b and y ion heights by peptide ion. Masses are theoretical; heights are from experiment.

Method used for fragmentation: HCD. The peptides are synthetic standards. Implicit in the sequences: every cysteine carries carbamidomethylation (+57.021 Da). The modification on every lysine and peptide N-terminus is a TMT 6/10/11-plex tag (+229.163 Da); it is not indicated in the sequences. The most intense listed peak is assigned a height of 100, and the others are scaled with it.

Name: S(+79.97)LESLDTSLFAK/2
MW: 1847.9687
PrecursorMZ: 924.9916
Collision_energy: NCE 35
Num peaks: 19
376.276 100 y1
397.169 44 b1
447.313 75 y2
510.253 2 b2
594.381 73 y3
639.295 25 b3
707.465 27 y4
726.327 3 b4
794.497 32 y5
839.411 4 b5
895.545 82 y6
954.438 19 b6
1010.572 33 y7
1123.656 15 y8
1210.688 27 y9
1339.731 15 y10
1402.670 3 b10
1452.815 13 y11
1473.708 2 b11

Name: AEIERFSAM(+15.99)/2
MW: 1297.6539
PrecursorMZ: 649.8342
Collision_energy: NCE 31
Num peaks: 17
166.053 52 y1
237.090 25 y2
301.207 35 b1
324.122 9 y3
414.742 54 b5^2
430.250 68 b2
471.191 6 y4
488.277 16 b6^2
531.793 40 b7^2
543.334 60 b3
567.311 100 b8^2
627.292 16 y5
672.377 79 b4
756.334 9 y6
869.419 19 y7
998.461 14 y8
1133.615 5 b8

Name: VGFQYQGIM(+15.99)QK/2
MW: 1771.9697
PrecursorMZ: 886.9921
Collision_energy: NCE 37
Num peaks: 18
329.239 78 b1
376.276 71 y1
386.260 62 b2
504.334 51 y2
533.328 71 b3
651.370 9 y3
661.387 100 b4
764.454 2 y4
821.475 10 y5
824.450 45 b5
949.534 4 y6
952.509 46 b6
1009.530 55 b7
1112.597 4 y7
1122.615 35 b8
1240.656 2 y8
1269.650 1 b9
1444.746 2 y10

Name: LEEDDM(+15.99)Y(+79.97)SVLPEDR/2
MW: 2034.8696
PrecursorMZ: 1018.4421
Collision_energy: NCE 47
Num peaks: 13
175.119 100 y1
290.146 49 y2
343.254 42 b1
419.188 3 y3
472.297 39 b2
516.241 48 y4
601.339 15 b3
629.325 12 y5
716.366 25 b4
728.394 7 y6
815.426 5 y7
831.393 41 b5
1058.455 3 y8

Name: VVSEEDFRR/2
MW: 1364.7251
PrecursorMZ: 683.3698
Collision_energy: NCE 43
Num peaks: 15
175.119 100 y1
297.161 3 y4^2
329.239 47 b1
331.220 1 y2
428.307 21 b2
478.288 8 y3
515.339 9 b3
593.315 1 y4
596.314 3 b8^2
644.382 10 b4
773.424 6 b5
888.451 20 b6
1035.520 4 b7
1037.501 3 y8
1191.621 3 b8

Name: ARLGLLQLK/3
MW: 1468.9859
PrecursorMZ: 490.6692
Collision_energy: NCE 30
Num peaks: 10
229.158 17 b2^2
370.753 17 b5^2
376.276 100 y1
427.295 33 b6^2
489.360 100 y2
547.866 33 b8^2
617.418 83 y3
730.502 25 y4
853.582 8 b6
981.641 8 b7

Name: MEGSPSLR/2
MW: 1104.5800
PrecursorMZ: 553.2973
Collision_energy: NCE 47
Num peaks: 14
175.119 100 y1
280.164 12 y5^2
288.203 11 y2
361.211 27 b1
375.235 2 y3
472.288 16 y4
490.253 25 b2
547.275 33 b3
559.320 4 y5
616.341 25 y6
634.307 60 b4
731.360 2 b5
745.384 8 y7
818.392 13 b6

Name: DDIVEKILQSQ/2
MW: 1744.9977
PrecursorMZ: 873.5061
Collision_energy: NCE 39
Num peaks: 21
147.076 8 y1
234.108 9 y2
345.197 29 b1
362.167 2 y3
460.224 100 b2
573.308 30 b3
579.842 68 b6^2
636.384 47 b7^2
672.377 21 b4
692.926 29 b8^2
756.956 22 b9^2
800.472 6 b10^2
801.419 23 b5
945.593 5 y6
1074.636 4 y7
1158.677 4 b6
1173.704 3 y8
1271.761 2 b7
1286.788 3 y9
1384.845 1 b8
1401.815 2 y10

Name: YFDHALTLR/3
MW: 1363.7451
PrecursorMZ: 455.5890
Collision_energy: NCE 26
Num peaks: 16
175.119 11 y1
288.203 3 y2
355.719 27 y6^2
389.251 24 y3
393.234 3 b1
396.698 100 b4^2
432.216 39 b5^2
486.767 1 y8^2
488.758 6 b6^2
502.335 75 y4
539.282 4 b7^2
540.302 6 b2
573.372 74 y5
655.329 87 b3
710.431 2 y6
792.388 4 b4